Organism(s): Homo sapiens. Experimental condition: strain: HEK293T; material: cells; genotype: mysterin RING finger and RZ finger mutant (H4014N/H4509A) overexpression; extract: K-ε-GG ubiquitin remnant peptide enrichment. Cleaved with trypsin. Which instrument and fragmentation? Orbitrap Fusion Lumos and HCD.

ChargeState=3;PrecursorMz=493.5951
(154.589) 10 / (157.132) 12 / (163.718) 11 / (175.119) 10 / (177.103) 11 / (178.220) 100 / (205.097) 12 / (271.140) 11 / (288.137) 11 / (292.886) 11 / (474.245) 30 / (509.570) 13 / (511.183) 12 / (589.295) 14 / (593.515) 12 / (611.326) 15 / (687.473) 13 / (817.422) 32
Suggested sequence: GSLGFTVTK(+114.04)GNQR (prob. 0.90)
Modified residues: a diglycine remnant of ubiquitin on K9; Monoisotopic mass: 1477.7637 Da; Precursor mass error: -0.2 ppm; Explained intensity: 26%; Cleavages seen: 4 of 12; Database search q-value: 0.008; Protein match: Tyrosine-protein phosphatase non-receptor type 13 (PTPN13, Q12923); Protein positions: 1797-1809; Order not shown by the fragments: G1-L3, G4-V7, T8-K9, G10-Q12
Peak assignments:
  817.422 y6+
  474.245 y4+
  611.326 y10++
  175.119 y1+